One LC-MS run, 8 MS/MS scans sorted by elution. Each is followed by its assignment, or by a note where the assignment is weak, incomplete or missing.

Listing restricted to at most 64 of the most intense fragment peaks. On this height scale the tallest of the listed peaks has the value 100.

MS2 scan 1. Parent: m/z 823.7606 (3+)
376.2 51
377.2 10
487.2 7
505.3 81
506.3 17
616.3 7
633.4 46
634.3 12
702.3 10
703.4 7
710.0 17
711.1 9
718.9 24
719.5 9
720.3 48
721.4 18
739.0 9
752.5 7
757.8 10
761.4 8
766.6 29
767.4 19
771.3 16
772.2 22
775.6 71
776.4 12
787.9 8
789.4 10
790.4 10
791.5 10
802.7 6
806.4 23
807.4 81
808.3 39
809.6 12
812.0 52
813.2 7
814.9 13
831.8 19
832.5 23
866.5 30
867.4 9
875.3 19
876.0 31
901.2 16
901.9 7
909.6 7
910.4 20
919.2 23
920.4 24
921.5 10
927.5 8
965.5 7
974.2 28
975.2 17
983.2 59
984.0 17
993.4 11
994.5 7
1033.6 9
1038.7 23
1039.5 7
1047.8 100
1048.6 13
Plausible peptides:
  EGLDISHLQGQEELLSSQEK[+229.1629] (high, 99%)
Precursor mass error: +0.1 ppm | Residues whose order the peaks leave open: E1-H7, L8-Q9, G10-E13
Ions assigned:
376.2 51 y1
377.2 10 y1 isotope
487.2 7 y2-H2O
505.3 81 y2
506.3 17 y2 isotope
616.3 7 y3-NH3
633.4 46 y3
634.3 12 y3 isotope
702.3 10 y4-H2O
703.4 7 ?
710.0 17 ?
711.1 9 ?
718.9 24 b13^2
719.5 9 ?
720.3 48 y4
721.4 18 y4 isotope
739.0 9 y11^2
752.5 7 b7
757.8 10 ?
761.4 8 ?
766.6 29 ?
767.4 19 ?
771.3 16 ?
772.2 22 ?
775.6 71 b14^2
776.4 12 ?
787.9 8 ?
789.4 10 y5-H2O
790.4 10 ?
791.5 10 ?
802.7 6 ?
806.4 23 ?
807.4 81 y5
808.3 39 y5 isotope
809.6 12 ?
812.0 52 ?
813.2 7 ?
814.9 13 ?
831.8 19 b15^2
832.5 23 ?
866.5 30 b16-H2O^2
867.4 9 ?
875.3 19 b16^2
876.0 31 ?
901.2 16 ?
901.9 7 ?
909.6 7 ?
910.4 20 ?
919.2 23 b17^2 or y14-H2O^2
920.4 24 y6
921.5 10 y6 isotope
927.5 8 ?
965.5 7 a9
974.2 28 ?
975.2 17 ?
983.2 59 b18^2
984.0 17 ?
993.4 11 b9
994.5 7 b9 isotope
1033.6 9 y7
1038.7 23 ?
1039.5 7 ?
1047.8 100 b19^2
1048.6 13 ?

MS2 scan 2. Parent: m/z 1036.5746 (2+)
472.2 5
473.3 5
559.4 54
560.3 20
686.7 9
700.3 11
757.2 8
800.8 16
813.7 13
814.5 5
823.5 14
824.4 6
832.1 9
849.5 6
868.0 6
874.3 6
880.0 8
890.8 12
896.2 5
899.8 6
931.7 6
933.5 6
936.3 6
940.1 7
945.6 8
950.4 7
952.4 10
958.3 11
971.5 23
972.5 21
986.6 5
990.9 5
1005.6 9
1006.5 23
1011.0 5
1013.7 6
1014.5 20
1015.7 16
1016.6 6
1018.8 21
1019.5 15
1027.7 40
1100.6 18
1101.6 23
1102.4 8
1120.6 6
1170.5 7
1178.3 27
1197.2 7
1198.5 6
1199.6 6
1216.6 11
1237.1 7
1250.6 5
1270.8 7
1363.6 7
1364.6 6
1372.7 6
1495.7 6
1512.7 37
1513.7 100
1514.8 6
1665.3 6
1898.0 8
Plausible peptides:
  [+229.1629]-LEVERDN[+0.9840]LAQDLATVR (very low, 35%)
  [+229.1629]-LEVERDNLAQDLATVR with an M+1 precursor (very low, 30%)
  [+229.1629]-LEVERDNLAQ[+0.9840]DLATVR (very low, 20%)
Ions assigned, assuming the first:
472.2 5 b2
473.3 5 ?
559.4 54 y5
560.3 20 y5 isotope
686.7 9 y12^2
700.3 11 b4
757.2 8 ?
800.8 16 y14^2
813.7 13 ?
814.5 5 ?
823.5 14 ?
824.4 6 ?
832.1 9 ?
849.5 6 b13^2
868.0 6 ?
874.3 6 ?
880.0 8 ?
890.8 12 ?
896.2 5 ?
899.8 6 ?
931.7 6 ?
933.5 6 ?
936.3 6 ?
940.1 7 ?
945.6 8 ?
950.4 7 ?
952.4 10 ?
958.3 11 ?
971.5 23 b6
972.5 21 ?
986.6 5 y9
990.9 5 ?
1005.6 9 ?
1006.5 23 ?
1011.0 5 ?
1013.7 6 ?
1014.5 20 ?
1015.7 16 ?
1016.6 6 ?
1018.8 21 ?
1019.5 15 ?
1027.7 40 parent-H2O^2
1100.6 18 ?
1101.6 23 y10
1102.4 8 y10 isotope
1120.6 6 ?
1170.5 7 ?
1178.3 27 ?
1197.2 7 ?
1198.5 6 ?
1199.6 6 ?
1216.6 11 y11
1237.1 7 ?
1250.6 5 ?
1270.8 7 b9
1363.6 7 ?
1364.6 6 ?
1372.7 6 y12
1495.7 6 b11-H2O
1512.7 37 ?
1513.7 100 b11
1514.8 6 b11 isotope
1665.3 6 ?
1898.0 8 b15

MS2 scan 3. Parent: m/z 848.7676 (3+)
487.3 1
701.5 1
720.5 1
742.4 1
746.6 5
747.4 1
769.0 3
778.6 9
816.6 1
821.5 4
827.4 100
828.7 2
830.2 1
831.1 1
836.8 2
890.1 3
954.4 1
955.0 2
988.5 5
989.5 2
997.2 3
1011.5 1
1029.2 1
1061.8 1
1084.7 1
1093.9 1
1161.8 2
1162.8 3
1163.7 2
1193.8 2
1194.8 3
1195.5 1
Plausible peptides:
  [+229.1629]-QEAAIMDYNRDIEEIM[+15.9949]K[+229.1629] with an M+1 precursor (fairly high, 90%)
  [+229.1629]-QEAAIMDYN[+0.9840]RDIEEIM[+15.9949]K[+229.1629] (very low, 10%)
Residues whose order the peaks leave open: Q1-D7, Y8-D11, I12-E13, E14-K17
Ions assigned, assuming the first:
487.3 1 ?
701.5 1 ?
720.5 1 ?
742.4 1 ?
746.6 5 ?
747.4 1 ?
769.0 3 b11^2
778.6 9 y10^2
816.6 1 ?
821.5 4 ?
827.4 100 y11-H2O^2 or y11-NH3^2
828.7 2 ?
830.2 1 ?
831.1 1 ?
836.8 2 ?
890.1 3 b13^2
954.4 1 ?
955.0 2 ?
988.5 5 b7
989.5 2 ?
997.2 3 ?
1011.5 1 ?
1029.2 1 ?
1061.8 1 ?
1084.7 1 ?
1093.9 1 ?
1161.8 2 ?
1162.8 3 ?
1163.7 2 ?
1193.8 2 ?
1194.8 3 ?
1195.5 1 ?

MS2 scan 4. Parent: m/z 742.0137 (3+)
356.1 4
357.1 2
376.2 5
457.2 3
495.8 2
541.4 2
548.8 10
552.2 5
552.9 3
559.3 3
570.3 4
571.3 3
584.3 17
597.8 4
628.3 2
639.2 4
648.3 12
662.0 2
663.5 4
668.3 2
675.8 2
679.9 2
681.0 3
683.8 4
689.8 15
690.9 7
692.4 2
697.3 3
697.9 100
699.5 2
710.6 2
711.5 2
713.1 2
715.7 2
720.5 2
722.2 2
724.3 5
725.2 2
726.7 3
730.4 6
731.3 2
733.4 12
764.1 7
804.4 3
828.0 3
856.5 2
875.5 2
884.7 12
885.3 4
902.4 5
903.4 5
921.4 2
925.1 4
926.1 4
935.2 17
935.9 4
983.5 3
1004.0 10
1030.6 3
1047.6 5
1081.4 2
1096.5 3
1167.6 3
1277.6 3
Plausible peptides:
  [+229.1629]-EAESC[+57.0215]DC[+57.0215]LQGFQLTHSL (high, 99%)
Precursor mass error: +2.4 ppm | Residues whose order the peaks leave open: E1-E3, S4-D6, C7-L8, G10-F11, H15-L17
Ions assigned:
356.1 4 y3
357.1 2 ?
376.2 5 ?
457.2 3 y4
495.8 2 ?
541.4 2 ?
548.8 10 ?
552.2 5 y5-H2O
552.9 3 ?
559.3 3 b3
570.3 4 y5
571.3 3 ?
584.3 17 ?
597.8 4 b8^2
628.3 2 b4-H2O
639.2 4 ?
648.3 12 ?
662.0 2 ?
663.5 4 ?
668.3 2 ?
675.8 2 ?
679.9 2 ?
681.0 3 ?
683.8 4 ?
689.8 15 ?
690.9 7 ?
692.4 2 ?
697.3 3 ?
697.9 100 y6
699.5 2 ?
710.6 2 ?
711.5 2 ?
713.1 2 ?
715.7 2 ?
720.5 2 ?
722.2 2 ?
724.3 5 ?
725.2 2 ?
726.7 3 ?
730.4 6 ?
731.3 2 ?
733.4 12 ?
764.1 7 ?
804.4 3 ?
828.0 3 b12^2
856.5 2 ?
875.5 2 ?
884.7 12 b13^2
885.3 4 ?
902.4 5 y8
903.4 5 ?
921.4 2 b6
925.1 4 ?
926.1 4 ?
935.2 17 b14^2
935.9 4 ?
983.5 3 ?
1004.0 10 ?
1030.6 3 y9
1047.6 5 ?
1081.4 2 ?
1096.5 3 ?
1167.6 3 ?
1277.6 3 ?

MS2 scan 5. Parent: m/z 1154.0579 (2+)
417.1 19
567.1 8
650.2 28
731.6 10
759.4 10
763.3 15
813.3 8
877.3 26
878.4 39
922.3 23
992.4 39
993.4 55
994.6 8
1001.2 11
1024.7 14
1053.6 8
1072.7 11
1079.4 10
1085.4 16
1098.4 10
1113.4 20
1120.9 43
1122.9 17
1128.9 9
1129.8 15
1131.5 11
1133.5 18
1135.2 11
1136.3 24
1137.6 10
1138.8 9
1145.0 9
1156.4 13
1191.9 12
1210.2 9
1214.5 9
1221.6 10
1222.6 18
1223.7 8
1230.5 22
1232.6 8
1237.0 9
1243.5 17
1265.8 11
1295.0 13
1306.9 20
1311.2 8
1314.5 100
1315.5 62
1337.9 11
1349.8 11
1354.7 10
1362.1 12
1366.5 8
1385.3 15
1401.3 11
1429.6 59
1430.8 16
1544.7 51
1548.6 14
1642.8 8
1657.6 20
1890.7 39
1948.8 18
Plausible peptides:
  [+229.1629]-EYQLN[+0.9840]DSAAYYLNDLER (fairly high, 95%)
Precursor mass error: +4.6 ppm | Residues whose order the peaks leave open: Y2-Q3, S7-A8, L12-D14, L15-R17
Ions assigned:
417.1 19 y3
567.1 8 ?
650.2 28 b3
731.6 10 ?
759.4 10 y6
763.3 15 b4
813.3 8 ?
877.3 26 ?
878.4 39 b5
922.3 23 y7
992.4 39 ?
993.4 55 b6
994.6 8 ?
1001.2 11 ?
1024.7 14 ?
1053.6 8 ?
1072.7 11 ?
1079.4 10 ?
1085.4 16 y8
1098.4 10 ?
1113.4 20 ?
1120.9 43 ?
1122.9 17 ?
1128.9 9 ?
1129.8 15 ?
1131.5 11 ?
1133.5 18 b8-H2O
1135.2 11 ?
1136.3 24 ?
1137.6 10 ?
1138.8 9 ?
1145.0 9 parent-H2O^2
1156.4 13 y9
1191.9 12 ?
1210.2 9 ?
1214.5 9 ?
1221.6 10 ?
1222.6 18 b9
1223.7 8 b9 isotope
1230.5 22 ?
1232.6 8 ?
1237.0 9 ?
1243.5 17 ?
1265.8 11 ?
1295.0 13 ?
1306.9 20 ?
1311.2 8 ?
1314.5 100 y11
1315.5 62 y11 isotope
1337.9 11 ?
1349.8 11 ?
1354.7 10 ?
1362.1 12 ?
1366.5 8 ?
1385.3 15 ?
1401.3 11 ?
1429.6 59 y12
1430.8 16 y12 isotope
1544.7 51 y13
1548.6 14 b11
1642.8 8 ?
1657.6 20 y14
1890.7 39 b14
1948.8 18 y16

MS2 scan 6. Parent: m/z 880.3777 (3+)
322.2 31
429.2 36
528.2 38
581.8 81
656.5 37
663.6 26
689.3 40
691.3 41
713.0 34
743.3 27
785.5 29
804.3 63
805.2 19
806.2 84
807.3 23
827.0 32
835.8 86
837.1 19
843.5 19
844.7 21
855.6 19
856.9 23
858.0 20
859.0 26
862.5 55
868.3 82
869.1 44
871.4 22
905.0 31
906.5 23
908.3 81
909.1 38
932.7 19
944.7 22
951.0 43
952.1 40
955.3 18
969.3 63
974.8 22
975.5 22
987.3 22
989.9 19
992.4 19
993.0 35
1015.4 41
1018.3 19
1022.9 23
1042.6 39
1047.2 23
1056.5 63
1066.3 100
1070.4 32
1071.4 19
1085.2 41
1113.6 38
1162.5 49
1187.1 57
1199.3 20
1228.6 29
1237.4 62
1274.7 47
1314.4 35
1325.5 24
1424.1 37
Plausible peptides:
  [+229.1629]-AQPYDPNFYDETYDYGGFTM[+15.9949] (high, 99%)
Precursor mass error: +2.4 ppm | Residues whose order the peaks leave open: A1-Q2, P3-Y4, P6-N7
Ions assigned:
322.2 31 ?
429.2 36 b2
528.2 38 y5
581.8 81 ?
656.5 37 ?
663.6 26 ?
689.3 40 b4
691.3 41 y6
713.0 34 ?
743.3 27 ?
785.5 29 b11^2
804.3 63 b5
805.2 19 b5 isotope
806.2 84 y7
807.3 23 y7 isotope
827.0 32 b12-H2O^2
835.8 86 b12^2
837.1 19 ?
843.5 19 ?
844.7 21 ?
855.6 19 ?
856.9 23 ?
858.0 20 ?
859.0 26 ?
862.5 55 ?
868.3 82 ?
869.1 44 ?
871.4 22 ?
905.0 31 ?
906.5 23 ?
908.3 81 b13-H2O^2
909.1 38 ?
932.7 19 ?
944.7 22 ?
951.0 43 ?
952.1 40 ?
955.3 18 ?
969.3 63 y8
974.8 22 b14^2
975.5 22 ?
987.3 22 ?
989.9 19 ?
992.4 19 ?
993.0 35 ?
1015.4 41 b7
1018.3 19 ?
1022.9 23 ?
1042.6 39 ?
1047.2 23 ?
1056.5 63 b15^2
1066.3 100 ?
1070.4 32 y9
1071.4 19 y9 isotope
1085.2 41 b16^2
1113.6 38 b17^2
1162.5 49 b8
1187.1 57 b18^2
1199.3 20 y10
1228.6 29 b19-H2O^2
1237.4 62 b19^2
1274.7 47 ?
1314.4 35 y11
1325.5 24 b9
1424.1 37 ?

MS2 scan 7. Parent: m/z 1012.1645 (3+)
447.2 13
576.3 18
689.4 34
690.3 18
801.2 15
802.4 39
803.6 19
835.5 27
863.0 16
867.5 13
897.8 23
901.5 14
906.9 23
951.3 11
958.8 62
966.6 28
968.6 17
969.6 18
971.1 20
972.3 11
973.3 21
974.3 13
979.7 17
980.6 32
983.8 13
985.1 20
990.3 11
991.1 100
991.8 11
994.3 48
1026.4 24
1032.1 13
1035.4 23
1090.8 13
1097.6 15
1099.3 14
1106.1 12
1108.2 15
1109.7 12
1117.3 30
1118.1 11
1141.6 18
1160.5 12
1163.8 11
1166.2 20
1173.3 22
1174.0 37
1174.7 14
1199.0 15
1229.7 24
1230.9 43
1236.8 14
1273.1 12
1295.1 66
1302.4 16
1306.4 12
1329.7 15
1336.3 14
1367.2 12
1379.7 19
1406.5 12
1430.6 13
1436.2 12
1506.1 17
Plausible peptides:
  LSDVDRDGM[+15.9949]LDDEEFALASHLIEAK[+229.1629] (high, 99%)
Precursor mass error: -2.9 ppm | Residues whose order the peaks leave open: L1-D7, G8-L10, D12-L17, S19-H20, A24-K25
Ions assigned:
447.2 13 y2
576.3 18 y3
689.4 34 y4
690.3 18 y4 isotope
801.2 15 b7
802.4 39 y5
803.6 19 y5 isotope
835.5 27 ?
863.0 16 ?
867.5 13 ?
897.8 23 ?
901.5 14 y14^2
906.9 23 ?
951.3 11 ?
958.8 62 y15^2
966.6 28 ?
968.6 17 ?
969.6 18 b17^2
971.1 20 ?
972.3 11 ?
973.3 21 ?
974.3 13 ?
979.7 17 ?
980.6 32 ?
983.8 13 ?
985.1 20 ?
990.3 11 ?
991.1 100 ?
991.8 11 ?
994.3 48 ?
1026.4 24 y7
1032.1 13 ?
1035.4 23 ?
1090.8 13 ?
1097.6 15 y8
1099.3 14 ?
1106.1 12 ?
1108.2 15 ?
1109.7 12 ?
1117.3 30 b20^2 or y18^2
1118.1 11 ?
1141.6 18 ?
1160.5 12 ?
1163.8 11 ?
1166.2 20 ?
1173.3 22 ?
1174.0 37 b21^2
1174.7 14 ?
1199.0 15 ?
1229.7 24 ?
1230.9 43 ?
1236.8 14 ?
1273.1 12 ?
1295.1 66 ?
1302.4 16 ?
1306.4 12 ?
1329.7 15 ?
1336.3 14 ?
1367.2 12 ?
1379.7 19 ?
1406.5 12 ?
1430.6 13 ?
1436.2 12 ?
1506.1 17 ?

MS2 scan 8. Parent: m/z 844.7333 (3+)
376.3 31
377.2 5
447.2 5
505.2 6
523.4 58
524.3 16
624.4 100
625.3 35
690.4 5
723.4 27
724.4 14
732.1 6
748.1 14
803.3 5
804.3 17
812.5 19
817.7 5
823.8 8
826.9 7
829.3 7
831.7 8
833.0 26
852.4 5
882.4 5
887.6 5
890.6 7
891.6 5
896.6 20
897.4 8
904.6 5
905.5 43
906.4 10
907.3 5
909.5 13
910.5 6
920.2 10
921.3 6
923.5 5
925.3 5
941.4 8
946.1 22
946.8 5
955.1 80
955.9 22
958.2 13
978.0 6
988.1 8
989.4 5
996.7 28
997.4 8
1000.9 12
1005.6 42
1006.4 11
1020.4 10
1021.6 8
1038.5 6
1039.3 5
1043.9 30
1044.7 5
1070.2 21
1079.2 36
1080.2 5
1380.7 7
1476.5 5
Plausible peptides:
  ESDDPM[+15.9949]AYIHFTAEGEVTFK[+229.1629] (medium, 80%)
  ESDDP[+15.9949]MAYIHFTAEGEVTFK[+229.1629] (very low, 20%)
Ions assigned, assuming the first:
376.3 31 y1
377.2 5 y1 isotope
447.2 5 b4
505.2 6 y2-H2O
523.4 58 y2
524.3 16 y2 isotope
624.4 100 y3
625.3 35 y3 isotope
690.4 5 ?
723.4 27 y4
724.4 14 y4 isotope
732.1 6 ?
748.1 14 y11^2 or b13^2
803.3 5 ?
804.3 17 y12^2
812.5 19 b14^2
817.7 5 ?
823.8 8 ?
826.9 7 ?
829.3 7 ?
831.7 8 ?
833.0 26 ?
852.4 5 y5
882.4 5 ?
887.6 5 ?
890.6 7 ?
891.6 5 ?
896.6 20 b16-H2O^2
897.4 8 ?
904.6 5 ?
905.5 43 b16^2
906.4 10 ?
907.3 5 ?
909.5 13 y6
910.5 6 y6 isotope
920.2 10 ?
921.3 6 ?
923.5 5 ?
925.3 5 b8
941.4 8 ?
946.1 22 b17-H2O^2
946.8 5 ?
955.1 80 b17^2
955.9 22 ?
958.2 13 ?
978.0 6 ?
988.1 8 ?
989.4 5 ?
996.7 28 b18-H2O^2
997.4 8 ?
1000.9 12 ?
1005.6 42 b18^2
1006.4 11 ?
1020.4 10 b9-H2O
1021.6 8 ?
1038.5 6 ?
1039.3 5 ?
1043.9 30 y16^2
1044.7 5 ?
1070.2 21 b19-H2O^2
1079.2 36 b19^2
1080.2 5 ?
1380.7 7 ?
1476.5 5 b13-H2O

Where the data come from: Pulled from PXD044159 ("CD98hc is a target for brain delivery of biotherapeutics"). Taxon: Homo sapiens. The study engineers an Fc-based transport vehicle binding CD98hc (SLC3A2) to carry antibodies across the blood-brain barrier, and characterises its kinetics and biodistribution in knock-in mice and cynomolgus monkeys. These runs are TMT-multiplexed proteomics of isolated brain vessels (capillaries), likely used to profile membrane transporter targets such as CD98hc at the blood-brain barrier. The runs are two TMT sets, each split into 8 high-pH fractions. Brain capillaries lysed in DDM buffer, sonicated, reduced/alkylated, TCA-precipitated, LysC/trypsin digested, TMT 10-plex labelled, pooled, high-pH reversed-phase fractionated into 8 fractions; LC-MS2/MS3 on Orbitrap Fusion. Enzyme: trypsin. How were the spectra acquired? On Orbitrap Fusion, using CID. Fragment masses are of low resolution, good to about 0.5 m/z.